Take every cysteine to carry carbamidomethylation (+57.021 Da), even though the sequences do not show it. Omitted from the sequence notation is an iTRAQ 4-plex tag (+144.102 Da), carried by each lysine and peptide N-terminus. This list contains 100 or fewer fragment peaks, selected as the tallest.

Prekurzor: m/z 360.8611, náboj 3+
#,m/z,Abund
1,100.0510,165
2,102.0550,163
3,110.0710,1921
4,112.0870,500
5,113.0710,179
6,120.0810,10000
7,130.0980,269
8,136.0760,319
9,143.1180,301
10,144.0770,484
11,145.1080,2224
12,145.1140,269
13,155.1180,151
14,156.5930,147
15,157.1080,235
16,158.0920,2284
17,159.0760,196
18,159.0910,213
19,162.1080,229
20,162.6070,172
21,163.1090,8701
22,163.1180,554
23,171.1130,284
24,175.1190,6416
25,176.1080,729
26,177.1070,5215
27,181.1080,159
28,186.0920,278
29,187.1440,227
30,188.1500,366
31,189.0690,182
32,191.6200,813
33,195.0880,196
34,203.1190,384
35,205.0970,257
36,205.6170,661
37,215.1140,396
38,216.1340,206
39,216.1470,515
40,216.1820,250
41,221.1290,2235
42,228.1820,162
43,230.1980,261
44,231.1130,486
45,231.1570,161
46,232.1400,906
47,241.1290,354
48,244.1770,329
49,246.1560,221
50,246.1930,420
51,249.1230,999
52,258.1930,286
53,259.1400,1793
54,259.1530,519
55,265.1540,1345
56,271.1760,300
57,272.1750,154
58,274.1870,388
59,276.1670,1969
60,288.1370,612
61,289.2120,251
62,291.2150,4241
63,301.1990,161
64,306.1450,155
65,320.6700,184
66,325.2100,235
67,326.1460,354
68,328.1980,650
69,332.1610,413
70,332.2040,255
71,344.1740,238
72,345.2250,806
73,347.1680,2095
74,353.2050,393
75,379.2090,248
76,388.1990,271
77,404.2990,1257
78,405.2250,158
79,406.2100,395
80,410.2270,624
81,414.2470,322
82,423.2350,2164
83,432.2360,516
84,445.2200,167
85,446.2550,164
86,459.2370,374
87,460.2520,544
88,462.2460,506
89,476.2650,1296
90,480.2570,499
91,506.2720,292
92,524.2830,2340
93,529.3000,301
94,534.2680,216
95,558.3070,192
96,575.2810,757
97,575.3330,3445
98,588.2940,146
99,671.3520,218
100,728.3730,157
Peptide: AHGFTFTR (very strong)
Chemical formula: C47[13C]3H73N14[15N]O12 | Calculated monoisotopic mass: 1079.5634 Da | Bonds covered: 7 of 7 | Protein: Pyruvate dehydrogenase E1 component subunit alpha, somatic form, mitochondrial (Pdha1, P35486) | Observed mass: 1079.561 Da
Marked peaks: 110.0710 = imm. H, 112.0870 = imm. R-NH3, 120.0810 = imm. F, 145.1080 = intact tag, 157.1080 = y(1)-H2O, 158.0920 = y(1)-NH3, 175.1190 = y(1), 177.1070 = b(2)(2+), 188.1500 = a(1), 195.0880 = int HG, 203.1190 = y(3)-H2O(2+), 205.0970 = int GF, 205.6170 = b(3)(2+), 216.1470 = b(1), 221.1290 = int FT-CO, 231.1130 = int FT-H2O, 249.1230 = int FT, 259.1400 = y(2)-NH3, 276.1670 = y(2), 288.1370 = int GFT-H2O, 306.1450 = int GFT, 320.6700 = b(5)-H2O(2+), 325.2100 = a(2), 353.2050 = b(2), 405.2250 = y(3)-H2O, 406.2100 = y(3)-NH3, 410.2270 = b(3), 423.2350 = y(3), 506.2720 = y(4)-H2O, 524.2830 = y(4), 671.3520 = y(5), 728.3730 = y(6)

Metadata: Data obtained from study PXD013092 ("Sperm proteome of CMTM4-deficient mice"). This sample is of Mus musculus origin. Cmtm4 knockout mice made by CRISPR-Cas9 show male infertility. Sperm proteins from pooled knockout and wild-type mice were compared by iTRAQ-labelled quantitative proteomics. Conditions of this sample: material: sperm; itraq mix: Cmtm4 knockout and wild type. The digest was prepared with trypsin. Which instrument? Q Exactive.